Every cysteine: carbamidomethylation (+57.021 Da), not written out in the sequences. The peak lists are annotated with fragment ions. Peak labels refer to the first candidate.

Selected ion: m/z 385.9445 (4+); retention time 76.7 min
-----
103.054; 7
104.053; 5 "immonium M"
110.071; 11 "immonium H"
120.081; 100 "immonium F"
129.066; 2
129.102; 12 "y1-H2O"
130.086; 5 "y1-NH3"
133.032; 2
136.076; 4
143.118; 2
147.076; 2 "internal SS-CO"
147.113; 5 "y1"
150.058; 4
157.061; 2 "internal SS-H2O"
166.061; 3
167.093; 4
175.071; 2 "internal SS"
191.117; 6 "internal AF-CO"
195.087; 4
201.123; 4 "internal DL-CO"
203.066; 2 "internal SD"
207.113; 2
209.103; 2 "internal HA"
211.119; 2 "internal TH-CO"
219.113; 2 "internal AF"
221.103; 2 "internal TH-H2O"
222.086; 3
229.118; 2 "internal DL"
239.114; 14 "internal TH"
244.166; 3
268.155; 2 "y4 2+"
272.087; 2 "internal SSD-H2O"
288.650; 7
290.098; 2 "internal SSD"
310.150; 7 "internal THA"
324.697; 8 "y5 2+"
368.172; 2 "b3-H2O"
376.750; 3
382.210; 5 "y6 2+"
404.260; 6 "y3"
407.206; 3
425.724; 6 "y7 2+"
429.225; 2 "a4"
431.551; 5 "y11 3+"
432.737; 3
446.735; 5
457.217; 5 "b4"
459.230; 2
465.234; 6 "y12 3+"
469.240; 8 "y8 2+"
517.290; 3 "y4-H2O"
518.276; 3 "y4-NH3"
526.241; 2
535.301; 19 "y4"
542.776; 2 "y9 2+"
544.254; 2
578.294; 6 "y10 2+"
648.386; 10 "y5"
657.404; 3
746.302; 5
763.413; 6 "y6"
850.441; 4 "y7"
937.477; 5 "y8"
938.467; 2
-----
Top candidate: FTHAFSSDLMRTK
Match confidence: 0.99
PTMs: none
Chemical formula: C68H105N19O20S
Monoisotopic mass: 1539.7504 Da
Precursor mass error: -1.0 ppm
Matched intensity: 80%

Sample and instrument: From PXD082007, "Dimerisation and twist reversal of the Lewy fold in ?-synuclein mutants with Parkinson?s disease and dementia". Species sampled: Homo sapiens. Recorded for this sample: material: brain; extract: sarkosyl-insoluble fraction; method: label-free LC-MS/MS, Q Exactive Plus. Proteins were cut into peptides with trypsin. The technique used to fragment the peptides was HCD.